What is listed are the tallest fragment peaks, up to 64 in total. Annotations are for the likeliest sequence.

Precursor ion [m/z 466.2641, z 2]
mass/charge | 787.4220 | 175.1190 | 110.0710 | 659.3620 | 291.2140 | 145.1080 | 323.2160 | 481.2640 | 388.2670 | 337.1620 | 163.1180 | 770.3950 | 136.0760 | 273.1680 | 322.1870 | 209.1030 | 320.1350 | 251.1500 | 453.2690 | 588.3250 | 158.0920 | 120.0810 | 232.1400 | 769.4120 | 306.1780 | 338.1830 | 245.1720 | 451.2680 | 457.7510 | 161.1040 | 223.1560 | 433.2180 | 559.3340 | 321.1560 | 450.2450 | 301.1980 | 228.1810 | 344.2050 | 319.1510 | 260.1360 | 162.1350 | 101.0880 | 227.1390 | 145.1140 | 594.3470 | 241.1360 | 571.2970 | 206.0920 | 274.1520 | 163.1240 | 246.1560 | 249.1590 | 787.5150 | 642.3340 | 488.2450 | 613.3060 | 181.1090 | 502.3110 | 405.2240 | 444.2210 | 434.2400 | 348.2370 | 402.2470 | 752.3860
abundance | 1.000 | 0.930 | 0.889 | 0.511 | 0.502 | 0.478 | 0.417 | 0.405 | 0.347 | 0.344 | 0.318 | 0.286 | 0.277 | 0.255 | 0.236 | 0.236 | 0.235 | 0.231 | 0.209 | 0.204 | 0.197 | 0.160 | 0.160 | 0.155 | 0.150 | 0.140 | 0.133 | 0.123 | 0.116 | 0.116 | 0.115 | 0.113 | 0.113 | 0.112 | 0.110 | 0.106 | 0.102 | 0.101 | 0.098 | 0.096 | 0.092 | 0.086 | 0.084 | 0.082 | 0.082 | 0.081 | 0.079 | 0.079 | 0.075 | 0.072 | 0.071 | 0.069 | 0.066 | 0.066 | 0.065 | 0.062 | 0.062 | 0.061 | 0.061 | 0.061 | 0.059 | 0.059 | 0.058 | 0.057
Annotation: 175.1190 y1 +R; 246.1560 y2 +A; 588.3250 y5 +ERG; 659.3620 y6 +A; 273.1680 b1 +[iTRAQ4plex]-Q; 344.2050 b2 +A; 158.0920 y1-NH3; 571.2970 y5-NH3; 642.3340 y6-NH3; 245.1720 a1; 457.7510 prec-NH3++; 145.1080 cleaved tag
Putative peptide: [iTRAQ4plex]-QAERGAR
Reliability: 90%
Lower-ranked matches: -
Calculated mass: 930.5117 Da | Cleavages seen: 4 of 6 | Source protein: Cell death regulator Aven (Aven, Q9D9K3) | Protein positions: 2-8 | Taxon: Mus musculus | Neutral mass: 930.514 Da

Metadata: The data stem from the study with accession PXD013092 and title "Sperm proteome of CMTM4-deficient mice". Sample origin: Mus musculus. Conditions of this sample: material: sperm; itraq mix: Cmtm4 knockout and wild type. The proteins were cleaved with trypsin. Spectrometer: Q Exactive.